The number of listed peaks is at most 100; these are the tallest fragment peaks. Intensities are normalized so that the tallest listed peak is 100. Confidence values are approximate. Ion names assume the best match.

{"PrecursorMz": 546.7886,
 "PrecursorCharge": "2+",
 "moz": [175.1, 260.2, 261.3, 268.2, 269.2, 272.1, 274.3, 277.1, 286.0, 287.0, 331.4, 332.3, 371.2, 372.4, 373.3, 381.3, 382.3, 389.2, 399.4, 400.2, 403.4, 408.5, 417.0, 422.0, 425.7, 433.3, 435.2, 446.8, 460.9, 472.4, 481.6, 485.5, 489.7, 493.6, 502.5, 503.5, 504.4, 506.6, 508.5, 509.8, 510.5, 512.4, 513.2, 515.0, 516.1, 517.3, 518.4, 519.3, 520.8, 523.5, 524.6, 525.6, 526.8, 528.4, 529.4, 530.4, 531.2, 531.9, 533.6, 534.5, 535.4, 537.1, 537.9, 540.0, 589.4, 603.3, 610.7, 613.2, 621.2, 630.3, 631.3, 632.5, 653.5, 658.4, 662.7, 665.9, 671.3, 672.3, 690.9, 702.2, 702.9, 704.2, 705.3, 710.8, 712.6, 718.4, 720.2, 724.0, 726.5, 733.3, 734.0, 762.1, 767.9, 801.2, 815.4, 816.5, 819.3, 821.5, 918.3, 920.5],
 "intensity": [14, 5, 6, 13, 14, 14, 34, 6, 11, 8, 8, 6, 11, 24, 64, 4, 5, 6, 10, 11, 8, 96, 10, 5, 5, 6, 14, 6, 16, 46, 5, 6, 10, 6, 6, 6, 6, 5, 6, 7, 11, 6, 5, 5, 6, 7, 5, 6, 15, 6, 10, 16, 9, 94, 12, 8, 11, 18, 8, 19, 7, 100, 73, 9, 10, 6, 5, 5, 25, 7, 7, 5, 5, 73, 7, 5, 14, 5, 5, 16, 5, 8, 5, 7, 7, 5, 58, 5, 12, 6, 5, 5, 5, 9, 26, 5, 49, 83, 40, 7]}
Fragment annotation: 175.1 = y1 | 272.1 = b3 | 274.3 = y2 | 373.3 = y3 | 435.2 = b4 | 460.9 = y8 2+ | 472.4 = y4 | 603.3 = b6-H2O | 621.2 = b6 | 658.4 = y6 | 702.2 = b7-H2O | 720.2 = b7 | 819.3 = b8 | 821.5 = y7 | 918.3 = b9 | 920.5 = y8
Putative IDs: {"GDVYDAVVVR": "99%"}
Elemental formula: C48H77N13O16 | Calculated mass: 1091.5611 Da | Mass error: +1.4 ppm | Observed mass: 1091.563 Da | Order not fixed by the main ion series: G1-D2, D5-A6

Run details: Digestion was done with trypsin. Low-resolution MS/MS; allow 0.5 m/z on fragment masses.